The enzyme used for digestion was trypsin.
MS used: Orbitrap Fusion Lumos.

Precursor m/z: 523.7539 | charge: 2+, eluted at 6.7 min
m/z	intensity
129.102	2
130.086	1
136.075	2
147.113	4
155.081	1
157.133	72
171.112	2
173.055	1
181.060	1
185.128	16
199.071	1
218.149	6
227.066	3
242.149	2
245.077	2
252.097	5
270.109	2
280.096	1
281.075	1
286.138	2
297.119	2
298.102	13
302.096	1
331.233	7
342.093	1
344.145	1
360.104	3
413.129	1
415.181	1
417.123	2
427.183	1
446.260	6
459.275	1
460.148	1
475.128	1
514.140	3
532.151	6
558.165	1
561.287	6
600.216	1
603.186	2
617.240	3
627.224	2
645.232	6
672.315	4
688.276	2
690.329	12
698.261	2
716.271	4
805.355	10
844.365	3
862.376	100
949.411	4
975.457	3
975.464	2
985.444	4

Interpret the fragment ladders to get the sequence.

The precursor ion at m/z 523.7539 carries charge 2+, so its neutral mass is 1045.493 Da.

y series, read from the C-terminus, beginning at water plus a proton (19.018):
y1 147.113: +128.095 = K
y2 218.149: +71.036 = A
y3 331.233: +113.084 = L/I
y4 446.260: +115.027 = D
y5 561.287: +115.027 = D
y6 690.329: +129.042 = E
y7 805.355: +115.026 = D
y8 862.376: +57.021 = G
y9 975.464: +113.088 = L/I
The gap from the last y ion to the whole peptide (MH+) is 71.04, which corresponds to A

b ions read from the N-terminal end; the starting point is a proton (1.007):
b2 185.128: +184.121 = a gap (could be A + L/I, in either order)
b3 242.149: +57.021 = G
b? 716.271: +474.122 = a gap of unknown composition
Last b ion to whole peptide (MH+, less water): 312.22 = a mass that would fit R + R

The peptide ALGDEDDLAK is the match, with a theoretical mass of 1045.493 Da. Telling L from I takes more than these masses.

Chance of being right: 0.99
Explained peaks: [(862.376, "y8"), (157.133, "a2"), (185.128, "b2"), (690.329, "y6"), (805.355, "y7"), (331.233, "y3"), (218.149, "y2"), (446.260, "y4"), (561.287, "y5"), (716.271, "b7"), (672.315, "y6-H2O"), (147.113, "y1"), (844.365, "y8-H2O"), (227.066, "internal-DE-H2O"), (360.104, "internal-DED"), (129.102, "y1-H2O"), (975.464, "y9"), (417.123, "internal-GDED"), (245.077, "internal-DE"), (698.261, "b7-H2O"), (286.138, "internal-LGD"), (171.112, "internal-LG"), (242.149, "b3"), (688.276, "a7"), (342.093, "internal-DED-H2O"), (173.055, "internal-GD"), (475.128, "internal-DEDD"), (302.096, "internal-GDE"), (415.181, "internal-LGDE"), (130.086, "y1-NH3"), (344.145, "internal-DDL")]